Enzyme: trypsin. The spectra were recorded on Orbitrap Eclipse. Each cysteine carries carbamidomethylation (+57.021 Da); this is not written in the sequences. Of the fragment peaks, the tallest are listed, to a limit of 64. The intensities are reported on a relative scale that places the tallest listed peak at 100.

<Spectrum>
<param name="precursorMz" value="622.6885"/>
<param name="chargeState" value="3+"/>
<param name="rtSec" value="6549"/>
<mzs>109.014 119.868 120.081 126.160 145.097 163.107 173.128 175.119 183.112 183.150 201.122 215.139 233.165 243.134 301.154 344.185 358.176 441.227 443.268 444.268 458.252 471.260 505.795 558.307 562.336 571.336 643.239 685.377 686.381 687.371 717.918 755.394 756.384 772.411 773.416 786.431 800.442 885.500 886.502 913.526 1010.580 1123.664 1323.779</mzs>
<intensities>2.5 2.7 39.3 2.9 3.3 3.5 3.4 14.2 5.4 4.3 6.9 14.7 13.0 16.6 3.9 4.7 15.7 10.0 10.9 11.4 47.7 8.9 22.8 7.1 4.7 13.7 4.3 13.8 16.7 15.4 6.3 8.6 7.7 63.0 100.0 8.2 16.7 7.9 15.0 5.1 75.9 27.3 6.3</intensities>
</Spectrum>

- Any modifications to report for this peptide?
  Nope.

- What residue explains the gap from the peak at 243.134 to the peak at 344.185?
  The peaks are 101.051 apart, matching threonine (T) with residue mass 101.048.

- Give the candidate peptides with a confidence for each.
  1) IETAQSILPILEHFVR, confident, 99%

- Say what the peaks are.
  Imm-F at 120.081, internal SI-CO at 173.128, y1 at 175.119, internal SI-H2O at 183.112, internal SI at 201.122, a2 at 215.139, b2 at 243.134, internal TAQ at 301.154, b3 at 344.185, y8^2 at 505.795, y9^2 at 562.336, y6 at 800.442, y7 at 913.526, y8 at 1010.580, y9 at 1123.664, y11 at 1323.779

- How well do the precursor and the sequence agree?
  Since the calculated m/z is 622.6876, the error works out to +1.4 ppm.